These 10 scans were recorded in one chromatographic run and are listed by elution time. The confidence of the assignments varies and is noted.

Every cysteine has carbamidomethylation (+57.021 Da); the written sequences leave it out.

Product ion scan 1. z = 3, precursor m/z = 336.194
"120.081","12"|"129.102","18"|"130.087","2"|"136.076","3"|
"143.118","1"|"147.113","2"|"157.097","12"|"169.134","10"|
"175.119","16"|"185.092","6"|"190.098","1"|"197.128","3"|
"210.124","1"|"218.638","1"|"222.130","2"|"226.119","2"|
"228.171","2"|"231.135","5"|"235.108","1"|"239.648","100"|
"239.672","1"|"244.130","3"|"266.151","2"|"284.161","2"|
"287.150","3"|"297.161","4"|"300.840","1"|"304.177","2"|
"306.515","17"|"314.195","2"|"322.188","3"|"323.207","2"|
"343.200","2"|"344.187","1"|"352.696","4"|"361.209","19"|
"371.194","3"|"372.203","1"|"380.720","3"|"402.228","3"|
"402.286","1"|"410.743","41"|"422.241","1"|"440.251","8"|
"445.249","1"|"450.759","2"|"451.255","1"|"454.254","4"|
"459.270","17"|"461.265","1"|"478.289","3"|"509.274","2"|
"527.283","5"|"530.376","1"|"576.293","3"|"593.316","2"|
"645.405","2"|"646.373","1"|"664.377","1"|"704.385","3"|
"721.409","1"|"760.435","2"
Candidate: VFDDKVRK
Confidence: fairly high, 90%
Chemical formula: C45H75N13O13
Precursor neutral mass: 1005.560 Da
Order not fixed by the main ion series: V6-R7
What each peak is: F immonium = 120.081 | y1-H2O+ = 129.102 | y1-NH3+ = 130.087 | y1+ = 147.113 | y5++ = 323.207 | y6-NH3++ = 372.203 | y6++ = 380.720 | y3+ = 402.286 | y7-H2O++ = 445.249 | y7++ = 454.254 | y4+ = 530.376 | y5+ = 645.405 | y6+ = 760.435

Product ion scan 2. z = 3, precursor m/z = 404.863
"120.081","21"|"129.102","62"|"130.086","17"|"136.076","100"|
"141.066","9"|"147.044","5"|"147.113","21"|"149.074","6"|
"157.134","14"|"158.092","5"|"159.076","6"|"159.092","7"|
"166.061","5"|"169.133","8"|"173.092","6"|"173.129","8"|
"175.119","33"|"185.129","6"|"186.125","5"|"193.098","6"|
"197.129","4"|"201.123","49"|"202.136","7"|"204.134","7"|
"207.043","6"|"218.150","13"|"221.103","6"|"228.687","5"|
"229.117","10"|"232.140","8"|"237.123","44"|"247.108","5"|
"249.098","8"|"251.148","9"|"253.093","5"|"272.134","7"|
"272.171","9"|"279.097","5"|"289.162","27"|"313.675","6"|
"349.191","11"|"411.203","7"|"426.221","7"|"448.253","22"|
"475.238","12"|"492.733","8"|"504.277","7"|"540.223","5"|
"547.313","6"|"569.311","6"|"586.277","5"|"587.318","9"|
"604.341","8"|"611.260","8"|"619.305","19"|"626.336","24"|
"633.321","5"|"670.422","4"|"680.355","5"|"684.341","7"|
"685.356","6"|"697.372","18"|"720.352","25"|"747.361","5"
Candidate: none found
Precursor neutral mass: 1211.567 Da

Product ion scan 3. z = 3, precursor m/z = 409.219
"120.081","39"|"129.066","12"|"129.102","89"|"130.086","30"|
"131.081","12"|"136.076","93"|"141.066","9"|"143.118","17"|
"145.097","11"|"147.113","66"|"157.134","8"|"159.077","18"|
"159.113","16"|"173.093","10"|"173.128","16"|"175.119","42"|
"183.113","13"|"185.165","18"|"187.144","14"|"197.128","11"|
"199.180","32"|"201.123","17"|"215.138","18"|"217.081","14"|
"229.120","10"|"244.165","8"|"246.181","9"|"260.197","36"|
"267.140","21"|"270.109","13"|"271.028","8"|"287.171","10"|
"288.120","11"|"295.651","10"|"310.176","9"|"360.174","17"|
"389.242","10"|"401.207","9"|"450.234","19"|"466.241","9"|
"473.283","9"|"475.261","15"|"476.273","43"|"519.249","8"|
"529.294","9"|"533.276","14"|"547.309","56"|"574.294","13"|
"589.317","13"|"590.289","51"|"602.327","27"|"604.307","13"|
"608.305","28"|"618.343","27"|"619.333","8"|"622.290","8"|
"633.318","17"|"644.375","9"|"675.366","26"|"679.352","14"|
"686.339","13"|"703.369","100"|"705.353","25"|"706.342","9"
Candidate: KSAYTGAASEIK
Confidence: high, 99%
Chemical formula: C53H88N14O19
Precursor neutral mass: 1224.635 Da
Order not fixed by the main ion series: K1-A3
What each peak is: int(GA) = 129.066 | y1-H2O+ = 129.102 | y1-NH3+ = 130.086 | int(SA-CO) = 131.081 | Y immonium = 136.076 | int(SA-H2O) = 141.066 | y1+ = 147.113 | int(SA) = 159.077 | int(SE) = 217.081 | y2+ = 260.197 | b5-H2O++ = 267.140 | int(ASE-H2O) = 270.109 | b3+ = 287.171 | int(ASE) = 288.120 | b6-H2O++ = 295.651 | y3+ = 389.242 | b4+ = 450.234 | y4+ = 476.273 | y5-H2O+ = 529.294 | b5-H2O+ = 533.276 | y5+ = 547.309 | b6-H2O+ = 590.289 | b6+ = 608.305 | y6+ = 618.343 | y7+ = 675.366

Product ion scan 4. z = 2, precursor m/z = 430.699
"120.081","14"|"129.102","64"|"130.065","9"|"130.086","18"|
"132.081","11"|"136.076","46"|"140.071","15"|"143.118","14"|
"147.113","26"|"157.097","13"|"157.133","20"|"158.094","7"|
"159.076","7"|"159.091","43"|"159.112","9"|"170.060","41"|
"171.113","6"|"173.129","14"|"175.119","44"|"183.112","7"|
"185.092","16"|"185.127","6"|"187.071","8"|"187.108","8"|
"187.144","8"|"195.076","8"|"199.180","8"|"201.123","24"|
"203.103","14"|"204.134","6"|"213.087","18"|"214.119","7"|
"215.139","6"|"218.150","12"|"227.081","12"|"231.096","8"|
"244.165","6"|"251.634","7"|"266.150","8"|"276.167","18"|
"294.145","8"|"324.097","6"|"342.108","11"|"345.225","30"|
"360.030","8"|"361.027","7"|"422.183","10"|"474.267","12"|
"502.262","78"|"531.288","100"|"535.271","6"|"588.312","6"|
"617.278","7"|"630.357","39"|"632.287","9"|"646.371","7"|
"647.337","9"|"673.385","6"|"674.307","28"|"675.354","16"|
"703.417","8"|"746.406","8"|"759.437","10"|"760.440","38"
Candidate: unassigned
Precursor neutral mass: 859.383 Da

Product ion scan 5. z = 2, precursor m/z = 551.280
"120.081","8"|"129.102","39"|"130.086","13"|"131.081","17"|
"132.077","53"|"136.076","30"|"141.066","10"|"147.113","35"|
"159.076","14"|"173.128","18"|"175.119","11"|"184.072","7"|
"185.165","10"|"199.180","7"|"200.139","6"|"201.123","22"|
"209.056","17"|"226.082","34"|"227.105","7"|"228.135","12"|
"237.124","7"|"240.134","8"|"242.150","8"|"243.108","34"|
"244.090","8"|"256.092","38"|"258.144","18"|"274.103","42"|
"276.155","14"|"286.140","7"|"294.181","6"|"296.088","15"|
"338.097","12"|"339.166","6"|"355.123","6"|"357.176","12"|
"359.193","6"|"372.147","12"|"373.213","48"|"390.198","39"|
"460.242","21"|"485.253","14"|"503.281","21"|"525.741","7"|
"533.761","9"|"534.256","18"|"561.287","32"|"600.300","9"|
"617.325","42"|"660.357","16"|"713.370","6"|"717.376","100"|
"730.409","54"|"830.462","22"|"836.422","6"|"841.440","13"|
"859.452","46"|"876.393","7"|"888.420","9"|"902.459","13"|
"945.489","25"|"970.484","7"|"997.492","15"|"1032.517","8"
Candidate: NQELNINEK
Confidence: high, 99%
Chemical formula: C45H76N14O18
Precursor neutral mass: 1100.545 Da
Order not fixed by the main ion series: N1-Q2
What each peak is: y1-H2O+ = 129.102 | y1-NH3+ = 130.086 | y1+ = 147.113 | b2-NH3+ = 226.082 | b2+ = 243.108 | y2-H2O+ = 258.144 | y2+ = 276.155 | int(ELN-H2O) = 339.166 | b3-NH3+ = 355.123 | int(ELN) = 357.176 | b3+ = 372.147 | y3+ = 390.198 | y8-H2O++ = 485.253 | y4+ = 503.281 | y5-NH3+ = 600.300 | y5+ = 617.325 | y6+ = 730.409 | y7-H2O+ = 841.440 | y7+ = 859.452 | y8-NH3+ = 970.484

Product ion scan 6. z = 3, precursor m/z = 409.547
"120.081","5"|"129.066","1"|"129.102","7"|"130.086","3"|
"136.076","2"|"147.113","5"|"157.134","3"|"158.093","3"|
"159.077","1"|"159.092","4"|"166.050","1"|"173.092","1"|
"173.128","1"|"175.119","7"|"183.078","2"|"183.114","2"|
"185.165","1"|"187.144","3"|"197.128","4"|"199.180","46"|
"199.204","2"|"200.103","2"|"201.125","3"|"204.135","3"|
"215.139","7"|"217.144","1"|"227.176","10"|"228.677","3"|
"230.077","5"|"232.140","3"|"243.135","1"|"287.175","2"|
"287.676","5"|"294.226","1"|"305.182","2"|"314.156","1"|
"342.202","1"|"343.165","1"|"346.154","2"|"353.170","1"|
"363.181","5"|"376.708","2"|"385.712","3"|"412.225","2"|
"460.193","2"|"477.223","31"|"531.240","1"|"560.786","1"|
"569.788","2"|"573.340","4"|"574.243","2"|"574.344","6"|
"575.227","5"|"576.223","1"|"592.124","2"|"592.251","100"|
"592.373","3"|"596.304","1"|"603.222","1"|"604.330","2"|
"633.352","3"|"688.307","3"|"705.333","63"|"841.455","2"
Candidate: unknown
Precursor neutral mass: 1225.619 Da

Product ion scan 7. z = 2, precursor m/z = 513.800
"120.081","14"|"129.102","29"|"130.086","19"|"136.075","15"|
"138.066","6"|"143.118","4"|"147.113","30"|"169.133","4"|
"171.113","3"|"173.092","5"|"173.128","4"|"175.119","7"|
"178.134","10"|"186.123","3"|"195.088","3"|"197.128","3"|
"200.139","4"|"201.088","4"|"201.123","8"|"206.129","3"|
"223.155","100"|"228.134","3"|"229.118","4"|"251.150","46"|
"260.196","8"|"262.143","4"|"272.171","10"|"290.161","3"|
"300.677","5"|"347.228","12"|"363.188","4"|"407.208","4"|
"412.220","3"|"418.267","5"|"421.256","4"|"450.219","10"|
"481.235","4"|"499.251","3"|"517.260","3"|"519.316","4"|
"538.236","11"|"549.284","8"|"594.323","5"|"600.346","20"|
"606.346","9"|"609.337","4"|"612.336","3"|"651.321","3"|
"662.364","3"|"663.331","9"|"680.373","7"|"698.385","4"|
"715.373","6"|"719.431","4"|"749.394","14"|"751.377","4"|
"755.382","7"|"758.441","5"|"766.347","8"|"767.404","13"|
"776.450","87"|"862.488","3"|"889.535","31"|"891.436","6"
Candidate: HITNLTSLK
Confidence: fairly high, 90%
Chemical formula: C45H79N13O14
Precursor neutral mass: 1025.585 Da
Order not fixed by the main ion series: T3-T6
What each peak is: y1-H2O+ = 129.102 | y1-NH3+ = 130.086 | y1+ = 147.113 | int(SL-CO) = 173.128 | int(NL-CO) = 200.139 | int(SL) = 201.123 | a2+ = 223.155 | int(NL) = 228.134 | b2+ = 251.150 | y2+ = 260.196 | y3+ = 347.228 | b6-H2O+ = 662.364 | b6+ = 680.373 | b7-H2O+ = 749.394 | y7-H2O+ = 758.441 | b7+ = 767.404 | y7+ = 776.450 | y8+ = 889.535

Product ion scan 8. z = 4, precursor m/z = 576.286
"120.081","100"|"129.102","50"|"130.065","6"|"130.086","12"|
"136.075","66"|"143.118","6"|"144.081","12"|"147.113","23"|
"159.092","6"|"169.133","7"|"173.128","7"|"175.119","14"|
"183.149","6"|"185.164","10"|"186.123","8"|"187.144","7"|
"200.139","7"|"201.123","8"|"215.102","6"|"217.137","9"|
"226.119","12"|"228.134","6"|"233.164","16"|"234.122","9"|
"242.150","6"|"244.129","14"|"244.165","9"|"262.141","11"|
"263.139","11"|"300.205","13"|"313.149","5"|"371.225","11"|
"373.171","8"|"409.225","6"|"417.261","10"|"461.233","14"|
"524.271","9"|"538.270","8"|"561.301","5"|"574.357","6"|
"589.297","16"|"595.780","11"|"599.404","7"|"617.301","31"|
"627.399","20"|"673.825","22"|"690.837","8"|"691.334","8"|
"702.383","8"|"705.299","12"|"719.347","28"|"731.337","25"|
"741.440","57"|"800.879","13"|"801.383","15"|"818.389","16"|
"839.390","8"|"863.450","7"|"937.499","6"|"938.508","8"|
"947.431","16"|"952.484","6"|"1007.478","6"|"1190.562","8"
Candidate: LPSQYLYGFGETEHTTFRR
Confidence: fairly high, 90%
Chemical formula: C105H152N28O31
Precursor neutral mass: 2301.115 Da
Order not fixed by the main ion series: L1-Y5, G10-E11, T12-E13, H14-R18
What each peak is: F immonium = 120.081 | Y immonium = 136.075 | y1+ = 175.119 | a2+ = 183.149 | int(PSQ) = 313.149 | y6++ = 409.225 | y8++ = 524.271 | a5+ = 561.301 | b5+ = 589.297 | y10++ = 617.301 | y11++ = 690.837 | y11++ iso1 = 691.334 | b6+ = 702.383 | y12++ = 719.347 | y13++ = 800.879 | y13++ iso1 = 801.383

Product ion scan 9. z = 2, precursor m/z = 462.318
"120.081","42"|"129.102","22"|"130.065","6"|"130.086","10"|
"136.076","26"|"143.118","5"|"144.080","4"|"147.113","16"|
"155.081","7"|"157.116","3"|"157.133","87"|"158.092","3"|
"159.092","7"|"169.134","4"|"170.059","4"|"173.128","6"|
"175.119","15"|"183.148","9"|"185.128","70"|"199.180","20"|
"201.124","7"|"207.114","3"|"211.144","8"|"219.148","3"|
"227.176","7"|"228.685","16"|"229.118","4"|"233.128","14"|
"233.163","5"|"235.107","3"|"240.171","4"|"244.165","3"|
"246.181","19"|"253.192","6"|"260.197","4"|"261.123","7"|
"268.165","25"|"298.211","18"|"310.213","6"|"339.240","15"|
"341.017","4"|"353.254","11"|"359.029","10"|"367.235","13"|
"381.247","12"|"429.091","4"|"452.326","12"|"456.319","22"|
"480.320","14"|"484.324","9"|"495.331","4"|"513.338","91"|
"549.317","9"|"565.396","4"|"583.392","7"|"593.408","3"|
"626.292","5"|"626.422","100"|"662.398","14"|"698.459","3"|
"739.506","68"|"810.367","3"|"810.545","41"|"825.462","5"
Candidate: LAILGPLVK
Confidence: high, 98%
Chemical formula: C45H82N10O10
Precursor neutral mass: 922.621 Da
Order not fixed by the main ion series: P6-L7
What each peak is: y1-H2O+ = 129.102 | y1-NH3+ = 130.086 | y1+ = 147.113 | int(GP) = 155.081 | a2+ = 157.133 | int(PL-CO) = 183.148 | b2+ = 185.128 | int(IL-CO) = 199.180 | int(PL) = 211.144 | int(IL) = 227.176 | y2+ = 246.181 | int(LGP) = 268.165 | b3+ = 298.211 | int(PLV) = 310.213 | int(GPLV) = 367.235 | int(ILGP) = 381.247 | y4+ = 456.319 | y5+ = 513.338 | y6+ = 626.422 | y7+ = 739.506 | y8+ = 810.545

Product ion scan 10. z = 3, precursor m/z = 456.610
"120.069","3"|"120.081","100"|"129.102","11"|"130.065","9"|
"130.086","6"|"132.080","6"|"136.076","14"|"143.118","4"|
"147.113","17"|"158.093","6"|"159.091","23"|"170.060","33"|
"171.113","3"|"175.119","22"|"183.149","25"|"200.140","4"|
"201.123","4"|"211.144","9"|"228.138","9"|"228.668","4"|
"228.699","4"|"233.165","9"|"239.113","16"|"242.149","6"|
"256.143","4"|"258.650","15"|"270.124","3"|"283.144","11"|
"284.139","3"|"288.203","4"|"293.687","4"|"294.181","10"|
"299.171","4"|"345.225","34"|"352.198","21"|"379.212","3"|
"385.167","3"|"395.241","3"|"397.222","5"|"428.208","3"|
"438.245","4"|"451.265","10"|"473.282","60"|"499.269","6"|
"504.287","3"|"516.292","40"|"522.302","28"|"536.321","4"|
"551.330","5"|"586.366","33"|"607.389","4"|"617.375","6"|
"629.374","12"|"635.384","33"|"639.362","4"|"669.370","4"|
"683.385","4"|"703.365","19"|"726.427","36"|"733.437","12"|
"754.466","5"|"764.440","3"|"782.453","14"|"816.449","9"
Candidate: THLVALFLQGIR
Confidence: high, 99%
Chemical formula: C64H106N18O15
Precursor neutral mass: 1366.808 Da
Order not fixed by the main ion series: T1-H2
What each peak is: F immonium = 120.081 | int(VA-CO) = 143.118 | y1-NH3+ = 158.093 | int(VA) = 171.113 | y1+ = 175.119 | b2+ = 239.113 | int(LQ) = 242.149 | y2+ = 288.203 | y5++ = 293.687 | int(LQG) = 299.171 | y3+ = 345.225 | b3+ = 352.198 | b4+ = 451.265 | y4+ = 473.282 | b5-H2O+ = 504.287 | b5+ = 522.302 | y5+ = 586.366 | a6+ = 607.389 | b6-H2O+ = 617.375 | b6+ = 635.384 | y6+ = 733.437 | b7-H2O+ = 764.440 | b7+ = 782.453

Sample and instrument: Cleavage enzyme: trypsin. The instrument was Q Exactive HF, and the fragmentation method was HCD.